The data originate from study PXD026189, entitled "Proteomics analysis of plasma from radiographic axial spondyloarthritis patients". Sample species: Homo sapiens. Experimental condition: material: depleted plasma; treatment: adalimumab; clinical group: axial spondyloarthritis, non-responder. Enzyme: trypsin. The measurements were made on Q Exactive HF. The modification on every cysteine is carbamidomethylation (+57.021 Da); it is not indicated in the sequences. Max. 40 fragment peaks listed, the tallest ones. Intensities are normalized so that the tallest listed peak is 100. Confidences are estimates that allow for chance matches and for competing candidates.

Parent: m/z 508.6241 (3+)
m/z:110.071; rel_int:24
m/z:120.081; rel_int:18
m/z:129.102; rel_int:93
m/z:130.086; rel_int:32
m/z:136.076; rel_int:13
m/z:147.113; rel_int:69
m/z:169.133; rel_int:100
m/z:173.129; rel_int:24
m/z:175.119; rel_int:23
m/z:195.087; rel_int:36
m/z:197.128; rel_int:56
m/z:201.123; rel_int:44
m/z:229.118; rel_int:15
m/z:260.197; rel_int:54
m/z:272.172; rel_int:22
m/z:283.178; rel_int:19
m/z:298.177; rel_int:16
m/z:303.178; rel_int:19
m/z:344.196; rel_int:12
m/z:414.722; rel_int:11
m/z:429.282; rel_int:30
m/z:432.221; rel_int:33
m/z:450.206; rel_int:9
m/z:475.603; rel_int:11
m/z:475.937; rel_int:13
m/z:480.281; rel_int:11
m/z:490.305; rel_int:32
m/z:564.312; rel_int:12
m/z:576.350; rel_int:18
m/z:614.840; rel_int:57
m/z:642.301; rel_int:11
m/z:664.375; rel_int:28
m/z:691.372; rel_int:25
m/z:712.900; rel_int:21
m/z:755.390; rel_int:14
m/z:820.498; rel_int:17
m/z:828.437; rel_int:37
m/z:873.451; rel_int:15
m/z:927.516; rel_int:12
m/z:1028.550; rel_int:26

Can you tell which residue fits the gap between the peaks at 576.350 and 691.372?
Spacing 115.022 -> aspartate (D), residue mass 115.027.

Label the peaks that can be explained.
147.113 (y1), 429.282 (y4), 576.350 (y5), 691.372 (y6), 828.437 (y7), 414.722 (y7^2), 927.516 (y8), 1028.550 (y9), 564.312 (y10^2), 614.840 (y11^2), 664.375 (y12^2), 712.900 (y13^2), 475.603 (y13^3), 197.128 (b2), 129.102 (y1-H2O), 130.086 (y1-NH3), 169.133 (a2), 173.129 (VT-CO internal), 201.123 (VT internal), 283.178 (PGK internal), 298.177 (PVT internal), 110.071 (Imm-H), 120.081 (Imm-F), 475.937 (y13^3+i)

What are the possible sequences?
1. VPVTVTVHDFPGKK - confident, 99%